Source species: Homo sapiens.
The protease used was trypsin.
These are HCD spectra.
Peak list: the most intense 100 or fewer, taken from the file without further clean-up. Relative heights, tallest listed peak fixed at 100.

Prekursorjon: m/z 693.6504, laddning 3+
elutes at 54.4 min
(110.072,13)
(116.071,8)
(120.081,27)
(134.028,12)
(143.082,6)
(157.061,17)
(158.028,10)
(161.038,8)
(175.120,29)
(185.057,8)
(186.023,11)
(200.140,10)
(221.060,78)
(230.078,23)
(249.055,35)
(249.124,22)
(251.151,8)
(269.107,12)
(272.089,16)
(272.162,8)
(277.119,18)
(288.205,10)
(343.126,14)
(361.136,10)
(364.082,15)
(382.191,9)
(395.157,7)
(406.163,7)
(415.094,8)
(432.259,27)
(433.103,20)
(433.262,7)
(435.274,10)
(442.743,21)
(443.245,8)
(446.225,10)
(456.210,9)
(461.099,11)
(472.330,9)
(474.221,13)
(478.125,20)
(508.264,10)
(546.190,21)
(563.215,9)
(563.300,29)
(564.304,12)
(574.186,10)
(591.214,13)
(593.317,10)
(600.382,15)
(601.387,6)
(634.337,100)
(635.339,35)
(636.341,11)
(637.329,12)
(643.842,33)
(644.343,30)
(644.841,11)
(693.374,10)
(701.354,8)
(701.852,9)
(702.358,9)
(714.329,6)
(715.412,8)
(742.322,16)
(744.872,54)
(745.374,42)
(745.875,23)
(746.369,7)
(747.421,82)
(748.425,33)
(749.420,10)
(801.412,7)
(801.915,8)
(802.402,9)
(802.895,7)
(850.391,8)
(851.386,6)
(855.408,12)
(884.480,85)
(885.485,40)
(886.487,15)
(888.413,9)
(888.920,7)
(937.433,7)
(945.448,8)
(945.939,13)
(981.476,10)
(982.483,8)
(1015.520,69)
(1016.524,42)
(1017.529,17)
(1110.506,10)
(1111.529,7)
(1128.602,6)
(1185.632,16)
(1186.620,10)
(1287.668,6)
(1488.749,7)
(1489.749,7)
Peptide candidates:
1. SC[+57.0215]DN[+0.9840]ISDTGIMHLAMGSLR (confident)
Modifications: carbamidomethylation on C2 and deamidation on N4
Formula: C83H139N25O31S3
Calculated mass: 2077.9231 Da
Share of listed intensity explained: 61%
Backbone bonds with an ion: 14 of 18
Observed mass: 2077.929 Da
Interpreted peaks:
y6	634.337
y8	884.480
y7	747.421
y9	1015.520
y14 2+	744.872
y14 2+ isotope	745.374
y9 isotope	1016.524
y8 isotope	885.485
y6 isotope	635.339
y7 isotope	748.425
y12 2+	643.842
y12 2+ isotope	644.343
y1	175.120
y5	563.300
y4	432.259
y14 2+ 2nd isotope	745.875
y8 2+	442.743
b4	478.125
y9 2nd isotope	1017.529
y11	1185.632
y8 2nd isotope	886.487
immonium H	110.072
b5	591.214
int. MH	269.107
y5 isotope	564.304
y12 2+ 2nd isotope	644.841
y6 2nd isotope	636.341
b4-NH3	461.099
y9 2+	508.264
y2	288.205
b5-NH3	574.186
int. SDTG	361.136
y11 2+	593.317
y13 2+ isotope	701.852
a5	563.215
int. IMH	382.191
y13 2+ 2nd isotope	702.358
y13 2+	701.354
int. HL	251.151
y8 2+ isotope	443.245
y15 2+ isotope	801.915
int. TGI	272.162
y15 2+	801.412
y4 isotope	433.262
y10	1128.602